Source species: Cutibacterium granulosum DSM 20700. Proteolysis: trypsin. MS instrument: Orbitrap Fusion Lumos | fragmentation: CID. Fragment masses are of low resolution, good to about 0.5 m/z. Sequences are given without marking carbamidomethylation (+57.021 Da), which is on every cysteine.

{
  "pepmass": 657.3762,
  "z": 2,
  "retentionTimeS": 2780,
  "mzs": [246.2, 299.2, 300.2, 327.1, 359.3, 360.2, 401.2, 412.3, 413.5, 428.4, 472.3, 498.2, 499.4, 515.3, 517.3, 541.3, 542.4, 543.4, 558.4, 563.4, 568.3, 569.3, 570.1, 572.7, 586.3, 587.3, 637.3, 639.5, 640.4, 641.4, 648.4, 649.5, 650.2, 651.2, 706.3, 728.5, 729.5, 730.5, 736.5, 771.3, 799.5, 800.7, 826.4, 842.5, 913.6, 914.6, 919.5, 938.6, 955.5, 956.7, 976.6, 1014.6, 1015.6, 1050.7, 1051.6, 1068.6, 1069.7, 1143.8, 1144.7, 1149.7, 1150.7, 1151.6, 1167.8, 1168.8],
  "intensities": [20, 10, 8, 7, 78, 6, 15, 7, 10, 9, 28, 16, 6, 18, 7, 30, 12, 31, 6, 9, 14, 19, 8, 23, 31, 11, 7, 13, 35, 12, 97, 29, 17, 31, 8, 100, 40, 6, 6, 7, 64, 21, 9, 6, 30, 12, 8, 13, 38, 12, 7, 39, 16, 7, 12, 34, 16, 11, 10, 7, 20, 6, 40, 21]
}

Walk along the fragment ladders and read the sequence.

The precursor ion at m/z 657.3762 carries charge 2+, so its neutral mass is 1312.738 Da.

We read the y series from the C-terminus, starting from water plus a proton (19.018):
y2 246.2: +227.2 = a gap consistent with A + R, or K/Q + V, or L/I + N
y3 359.3: +113.1 = L/I
y4 472.3: +113.0 = L/I
y5 543.4: +71.1 = A
y7 728.5: +185.1 = a gap consistent with A + N, or G + K/Q
y8 799.5: +71.0 = A
y9 913.6: +114.1 = N
y10 1014.6: +101.0 = T
The whole peptide (MH+) lies 299.1 above the last y ion, matching a gap consistent with L/I + W

Series: b; read from: N-terminus; start: a proton (1.007):
b? 300.2: +299.2 = a gap consistent with L/I + W
b? 401.2: +101.0 = T
b? 515.3: +114.1 = N
b? 586.3: +71.0 = A
b? 771.3: +185.0 = a gap consistent with A + N, or G + K/Q
b? 842.5: +71.2 = A
b? 955.5: +113.0 = L/I
b? 1068.6: +113.1 = L/I
b? 1167.8: +99.2 = V
The last b ion falls 127.9 short of MH+ minus water, which corresponds to K/Q

These steps get as far as <gap 299.2>TNA<gap 185.0>ALLV(K/Q), leaving the gaps open. I and L are not distinguished.

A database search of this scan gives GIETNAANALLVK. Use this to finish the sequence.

299.2 = GIE (calculated 299.148)
185.0 = AN (calculated 185.080)
The peptide's calculated mass is 1312.735 Da.

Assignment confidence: very strong
Matched peaks: 246.2 is y2+ | 359.3 is y3+ | 472.3 is y4+ | 543.4 is y5+ | 728.5 is y7+ | 799.5 is y8+ | 913.6 is y9+ | 1014.6 is y10+ | 300.2 is b3+ | 401.2 is b4+ | 515.3 is b5+ | 586.3 is b6+ | 771.3 is b8+ | 842.5 is b9+ | 955.5 is b10+ | 1068.6 is b11+ | 1167.8 is b12+ | 498.2 is b5-NH3+ | 568.3 is b6-H2O+ | 569.3 is b6-NH3+ | 1050.7 is b11-H2O+ | 1051.6 is b11-NH3+ | 1149.7 is b12-H2O+ | 1150.7 is b12-NH3+ | 558.4 is a6+ | 648.4 is precursor-H2O++ | 360.2 is y3+ 13C | 570.1 is b6-NH3+ 13C | 587.3 is b6+ 13C | 729.5 is y7+ 13C | 800.7 is y8+ 13C | 914.6 is y9+ 13C | 956.7 is b10+ 13C | 1015.6 is y10+ 13C | 1069.7 is b11+ 13C | 1151.6 is b12-NH3+ 13C | 1168.8 is b12+ 13C